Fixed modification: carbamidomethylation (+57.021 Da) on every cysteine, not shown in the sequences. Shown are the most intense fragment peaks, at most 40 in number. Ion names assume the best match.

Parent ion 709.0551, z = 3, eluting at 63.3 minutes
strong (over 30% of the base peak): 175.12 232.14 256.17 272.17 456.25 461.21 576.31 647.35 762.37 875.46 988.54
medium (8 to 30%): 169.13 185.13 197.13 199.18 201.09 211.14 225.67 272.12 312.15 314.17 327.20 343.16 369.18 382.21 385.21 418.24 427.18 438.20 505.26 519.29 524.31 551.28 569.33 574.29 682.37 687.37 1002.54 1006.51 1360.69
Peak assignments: y(1) at 175.12 | y(4) at 418.24 | y(5) at 519.29 | y(6) at 576.31 | y(7) at 647.35 | y(8) at 762.37 | y(9) at 875.46 | y(10) at 988.54 | b(3) at 256.17 | b(4) at 327.20 | b(6) at 569.33 | b(11)-H2O at 1006.51 | internal PV-CO at 169.13 | internal AL at 185.13 | internal PV at 197.13 | internal AE at 201.09 | internal LP at 211.14 | internal VDG at 272.12 | internal PVD at 312.15 | internal LAE at 314.17 | internal PVDG at 369.18 | internal ALAE at 385.21
Match: AALAELPVDGSIILDAGTTAAR (prob. 0.99)
Modified residues: none
Elemental formula: C92H157N25O32
Error: +0.4 ppm
Intensity explained: 68%
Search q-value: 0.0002
Measured neutral mass: 2124.143 Da

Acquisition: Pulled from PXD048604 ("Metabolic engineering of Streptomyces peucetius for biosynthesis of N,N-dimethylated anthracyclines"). The sample derives from Streptomyces peucetius subsp. caesius. The digestion used trypsin. Peptides were fragmented with HCD and the spectra were recorded on Q Exactive HF.